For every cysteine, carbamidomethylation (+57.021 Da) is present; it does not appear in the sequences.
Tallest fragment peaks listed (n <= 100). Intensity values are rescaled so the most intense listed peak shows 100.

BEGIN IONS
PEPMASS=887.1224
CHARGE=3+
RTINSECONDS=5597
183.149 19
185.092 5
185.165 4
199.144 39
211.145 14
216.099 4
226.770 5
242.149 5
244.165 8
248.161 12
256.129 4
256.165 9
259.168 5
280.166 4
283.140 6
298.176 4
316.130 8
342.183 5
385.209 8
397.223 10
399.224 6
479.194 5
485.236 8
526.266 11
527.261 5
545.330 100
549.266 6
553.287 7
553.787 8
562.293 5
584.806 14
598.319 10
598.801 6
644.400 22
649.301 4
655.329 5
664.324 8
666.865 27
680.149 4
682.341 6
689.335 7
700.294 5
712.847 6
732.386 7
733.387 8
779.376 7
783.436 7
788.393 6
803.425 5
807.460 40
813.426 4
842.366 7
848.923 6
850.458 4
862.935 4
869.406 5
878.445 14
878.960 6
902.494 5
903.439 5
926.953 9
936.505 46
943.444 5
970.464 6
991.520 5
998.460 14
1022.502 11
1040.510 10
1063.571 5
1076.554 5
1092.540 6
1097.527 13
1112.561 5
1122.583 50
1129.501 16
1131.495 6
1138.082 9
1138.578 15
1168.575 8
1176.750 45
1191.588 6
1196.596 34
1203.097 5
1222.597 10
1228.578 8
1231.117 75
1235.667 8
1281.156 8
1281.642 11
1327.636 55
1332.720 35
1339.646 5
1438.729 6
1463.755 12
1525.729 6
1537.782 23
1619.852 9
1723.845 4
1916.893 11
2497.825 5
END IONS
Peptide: VVGEEFIEHGVMPLWEYVPSITK (prob. 0.99)
Modifications: none | Theoretical neutral mass: 2658.3404 Da | Matched intensity: 69% | Backbone bonds with an ion: 15 of 22 | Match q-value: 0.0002 | Protein match: Imp-2 (WBGene00106323, A0A2A6BWN5) | Species: Pristionchus pacificus | Precursor neutral mass: 2658.345 Da | Order taken from the database: E5-E8, P19-I21, T22-K23
Peak labels:
int. PL-28: 183.149
int. PS: 185.092
b2: 199.144
int. PL: 211.145
y2: 248.161
b3: 256.165
int. PSI-18: 280.166
int. PSI: 298.176
int. WE: 316.130
int. MPL: 342.183
b4: 385.209
int. PLW: 397.223
int. PSIT: 399.224
int. WEY: 479.194
int. PLWE: 526.266
int. FIEH: 527.261
y5: 545.330
b10(2+): 549.266
y9-17(2+): 553.287
y9-17(2+) isotope: 553.787
b11(2+): 598.801
y6: 644.400
b12(2+): 664.324
y11(2+): 666.865
b13(2+): 712.847
y12(2+): 732.386
y7: 807.460
y15(2+): 878.960
b8: 903.439
b16(2+): 926.953
y8: 936.505
y17-17(2+): 991.520
b9-18: 1022.502
b9: 1040.510
b10: 1097.527
y9: 1122.583
y19(2+): 1138.082
y19(2+) isotope: 1138.578
b11: 1196.596
y21-17(2+): 1222.597
y21(2+): 1231.117
y10: 1235.667
b12: 1327.636
y11: 1332.720
y12: 1463.755
b14: 1537.782
y14: 1619.852
b15: 1723.845

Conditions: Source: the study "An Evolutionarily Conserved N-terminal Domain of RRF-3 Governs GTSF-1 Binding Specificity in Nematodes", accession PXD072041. Organisms in this study: Caenorhabditis briggsae and Pristionchus pacificus. Sample conditions: material: whole animals (gravid adults); genotype: wild type; treatment: IgG control (rabbit IgG); time: adult; extract: immunoprecipitation. enzyme=trypsin. Acquisition: HCD on Q Exactive Plus.